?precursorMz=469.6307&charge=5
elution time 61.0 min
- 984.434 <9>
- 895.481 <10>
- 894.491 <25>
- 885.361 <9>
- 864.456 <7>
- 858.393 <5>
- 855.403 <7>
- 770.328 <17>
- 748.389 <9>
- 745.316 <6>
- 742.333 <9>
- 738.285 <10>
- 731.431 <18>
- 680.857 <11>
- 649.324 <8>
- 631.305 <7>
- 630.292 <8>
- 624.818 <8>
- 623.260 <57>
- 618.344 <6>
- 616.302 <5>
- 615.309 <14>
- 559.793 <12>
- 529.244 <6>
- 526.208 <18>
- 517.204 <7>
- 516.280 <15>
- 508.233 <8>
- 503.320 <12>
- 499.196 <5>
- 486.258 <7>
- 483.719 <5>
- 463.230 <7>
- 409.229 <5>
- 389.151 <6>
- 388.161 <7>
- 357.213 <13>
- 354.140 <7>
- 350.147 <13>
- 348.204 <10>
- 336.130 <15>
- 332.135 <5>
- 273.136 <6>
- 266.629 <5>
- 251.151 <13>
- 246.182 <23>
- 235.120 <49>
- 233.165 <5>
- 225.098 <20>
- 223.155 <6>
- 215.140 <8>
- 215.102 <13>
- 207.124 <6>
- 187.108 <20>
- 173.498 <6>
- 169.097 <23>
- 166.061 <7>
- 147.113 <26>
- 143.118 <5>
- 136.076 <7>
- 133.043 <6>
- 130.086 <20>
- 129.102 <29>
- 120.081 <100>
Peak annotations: 120.081 = immonium F, 623.260 = int PHLC(+57.02)D, 235.120 = int PH, 129.102 = y1-H2O+, 147.113 = y1+, 894.491 = y7+, 246.182 = y2+, 225.098 = int SH, 130.086 = y1-NH3+, 187.108 = a2+, 526.208 = int HLC(+57.02)D, 731.431 = y6+, 770.328 = int PHLC(+57.02)DF, 336.130 = int ESH-H2O, 516.280 = y8++, 615.309 = y10-H2O++, 350.147 = int DPH, 215.102 = b2+, 357.213 = y3-H2O+, 251.151 = int HL, 503.320 = y4+, 559.793 = y9++, 680.857 = y11++, 348.204 = int PHL, 984.434 = b8+, 508.233 = int PHLC(+57.02), 136.076 = immonium Y, 463.230 = int DPHL, 354.140 = int ESH, 388.161 = int SHY, 517.204 = int ESHY, 486.258 = int LDKE, 223.155 = int HL-CO, 207.124 = int PH-CO, 618.344 = y5+, 133.043 = immonium C(cam), 529.244 = int HYLD, 389.151 = int LC(+57.02)D, 483.719 = b8-H2O++
Peptide: VDPHLC(+57.02)DFLESHYLDKEVK
Confidence: 99%
Theoretical neutral mass: 2343.1205 Da | Precursor error: -1.5 ppm | Share of listed intensity explained: 78% | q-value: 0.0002 | Protein match: Ferritin (Q3THE6) | Residues: 122-140 | Neutral mass: 2343.117 Da | Residues the ladder does not order: V1-D2, P3-F8, L9-E10, K16-E17

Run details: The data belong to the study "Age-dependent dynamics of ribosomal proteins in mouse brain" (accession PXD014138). Origin (species): Mus musculus. The sample: strain: CD-1 IGS. The digest was prepared with trypsin. MS used: Orbitrap Fusion.